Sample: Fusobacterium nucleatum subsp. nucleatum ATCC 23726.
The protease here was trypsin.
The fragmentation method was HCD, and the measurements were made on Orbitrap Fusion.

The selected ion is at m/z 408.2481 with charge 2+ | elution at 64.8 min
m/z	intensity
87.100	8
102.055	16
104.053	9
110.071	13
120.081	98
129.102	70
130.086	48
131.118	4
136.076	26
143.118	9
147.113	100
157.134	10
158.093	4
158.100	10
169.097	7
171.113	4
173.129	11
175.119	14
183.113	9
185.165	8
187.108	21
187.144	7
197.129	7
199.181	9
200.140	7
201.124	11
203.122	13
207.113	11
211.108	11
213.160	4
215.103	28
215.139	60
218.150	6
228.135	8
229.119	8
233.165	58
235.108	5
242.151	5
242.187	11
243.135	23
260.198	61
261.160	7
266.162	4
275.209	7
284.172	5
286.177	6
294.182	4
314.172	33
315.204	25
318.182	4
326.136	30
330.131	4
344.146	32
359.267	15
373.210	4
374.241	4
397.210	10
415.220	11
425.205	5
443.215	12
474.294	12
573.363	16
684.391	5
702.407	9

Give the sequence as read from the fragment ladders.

Since the precursor at m/z 408.2481 has charge 2+, its neutral mass is 814.482 Da.

y ladder, read from the C-terminal end, beginning with water plus a proton (19.018):
y1 147.113: +128.095 = K
y2 260.198: +113.085 = L/I
y3 359.267: +99.069 = V
y4 474.294: +115.027 = D
y5 573.363: +99.069 = V
y6 702.407: +129.044 = E
Whole peptide (MH+) minus the last y ion: 113.08 = L/I

The match is LEVDVIK (calculated mass 814.480 Da). These steps cannot tell L from I.

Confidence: very high, 99%
Marked peaks:
m/z 102.055: immonium E
m/z 129.102: y_1-H2O
m/z 130.086: y_1-NH3
m/z 147.113: y_1
m/z 215.139: a_2
m/z 242.187: y_2-H2O
m/z 243.135: b_2
m/z 260.198: y_2
m/z 314.172: internal VDV
m/z 326.136: internal EVD-H2O
m/z 344.146: internal EVD
m/z 359.267: y_3
m/z 443.215: internal EVDV
m/z 474.294: y_4
m/z 573.363: y_5
m/z 684.391: y_6-H2O
m/z 702.407: y_6